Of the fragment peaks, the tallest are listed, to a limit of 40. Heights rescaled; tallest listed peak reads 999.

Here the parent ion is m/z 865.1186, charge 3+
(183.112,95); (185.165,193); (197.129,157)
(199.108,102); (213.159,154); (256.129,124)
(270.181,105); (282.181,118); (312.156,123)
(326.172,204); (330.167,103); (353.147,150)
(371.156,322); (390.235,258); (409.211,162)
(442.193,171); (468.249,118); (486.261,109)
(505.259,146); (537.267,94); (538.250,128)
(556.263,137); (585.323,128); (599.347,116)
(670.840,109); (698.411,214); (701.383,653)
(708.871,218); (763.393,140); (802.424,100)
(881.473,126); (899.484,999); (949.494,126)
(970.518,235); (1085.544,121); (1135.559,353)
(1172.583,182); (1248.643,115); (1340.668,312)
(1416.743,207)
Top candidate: LVGVSELPVETEPASDAPTPVDGSVK, 99%
Precursor error: +6.5 ppm | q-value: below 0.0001 | Residues the ladder does not order: L1-V2, V4-E6, P8-E12, P13-A14, P20-V21, G23-K26
Fragment annotation:
ion	m/z
a2	185.17
int PV	197.13
int PT	199.11
b2	213.16
int PAS	256.13
b3	270.18
int PVD	312.16
int PVE	326.17
int SEL	330.17
int PASD	371.16
y4	390.24
int PASDA	442.19
y5	505.26
int PVETE	556.26
b6	585.32
y14(2+)	670.84
b7	698.41
y7	701.38
y8	802.42
y9-H2O	881.47
y9	899.48
y10	970.52
y11	1085.54
y12	1172.58
y14	1340.67

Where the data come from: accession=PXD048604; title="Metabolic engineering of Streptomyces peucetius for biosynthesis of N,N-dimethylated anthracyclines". The sample was obtained from Streptomyces peucetius subsp. caesius. enzyme=trypsin. Fragmentation was carried out by HCD, with Q Exactive HF as the instrument.